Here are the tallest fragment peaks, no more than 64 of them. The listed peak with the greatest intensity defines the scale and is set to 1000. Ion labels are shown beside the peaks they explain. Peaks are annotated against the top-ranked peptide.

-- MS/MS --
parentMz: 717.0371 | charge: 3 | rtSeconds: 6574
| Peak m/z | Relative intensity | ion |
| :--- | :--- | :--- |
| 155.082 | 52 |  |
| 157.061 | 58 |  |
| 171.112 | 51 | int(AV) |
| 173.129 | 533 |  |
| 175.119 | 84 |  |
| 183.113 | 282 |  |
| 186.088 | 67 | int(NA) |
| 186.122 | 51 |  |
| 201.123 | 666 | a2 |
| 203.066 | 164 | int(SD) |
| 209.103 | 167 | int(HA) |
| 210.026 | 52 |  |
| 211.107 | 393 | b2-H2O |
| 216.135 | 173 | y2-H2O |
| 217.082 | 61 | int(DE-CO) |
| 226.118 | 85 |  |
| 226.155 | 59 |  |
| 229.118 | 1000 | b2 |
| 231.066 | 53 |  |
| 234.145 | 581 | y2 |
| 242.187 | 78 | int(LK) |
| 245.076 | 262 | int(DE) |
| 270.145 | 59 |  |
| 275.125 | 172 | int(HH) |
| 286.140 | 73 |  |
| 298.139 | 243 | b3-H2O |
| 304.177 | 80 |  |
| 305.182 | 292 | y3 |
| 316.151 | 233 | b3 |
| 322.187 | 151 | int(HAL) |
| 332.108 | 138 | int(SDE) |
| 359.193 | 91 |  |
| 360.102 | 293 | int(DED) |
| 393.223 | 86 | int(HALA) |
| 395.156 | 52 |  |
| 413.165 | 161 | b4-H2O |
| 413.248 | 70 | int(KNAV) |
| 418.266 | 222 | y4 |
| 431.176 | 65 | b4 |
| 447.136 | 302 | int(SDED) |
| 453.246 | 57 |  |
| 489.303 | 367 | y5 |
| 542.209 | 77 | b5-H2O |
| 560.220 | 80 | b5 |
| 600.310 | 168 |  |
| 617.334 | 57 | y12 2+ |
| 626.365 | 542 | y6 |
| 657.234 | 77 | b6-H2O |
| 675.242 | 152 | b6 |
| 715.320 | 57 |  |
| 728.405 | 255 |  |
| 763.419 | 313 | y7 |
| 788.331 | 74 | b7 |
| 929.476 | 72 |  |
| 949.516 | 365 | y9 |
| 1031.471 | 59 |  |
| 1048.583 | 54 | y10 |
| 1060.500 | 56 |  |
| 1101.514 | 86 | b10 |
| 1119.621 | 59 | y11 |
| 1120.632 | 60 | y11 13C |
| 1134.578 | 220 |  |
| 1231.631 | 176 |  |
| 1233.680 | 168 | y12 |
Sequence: (fo)-SLSDEDLKNAVSVHHALASK [90%]
Elemental formula: C91H149N27O33 | Calculated monoisotopic mass: 2148.0811 Da | Mass error: +3.9 ppm | Bond coverage: 16 of 19 | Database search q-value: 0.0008 | Source protein: PH and SEC7 domain-containing protein 3 (Psd3, Q2PFD7) | Organism: Mus musculus | Precursor neutral mass: 2148.089 Da | Residues whose order the peaks leave open: S1-L2, S12-V13, S19-K20

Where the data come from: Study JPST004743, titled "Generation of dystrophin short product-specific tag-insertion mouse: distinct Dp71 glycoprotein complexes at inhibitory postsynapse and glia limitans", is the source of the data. Sample source (organism): Mus musculus. The enzyme used for digestion was trypsin. The instrument was Q Exactive, and the fragmentation method was HCD.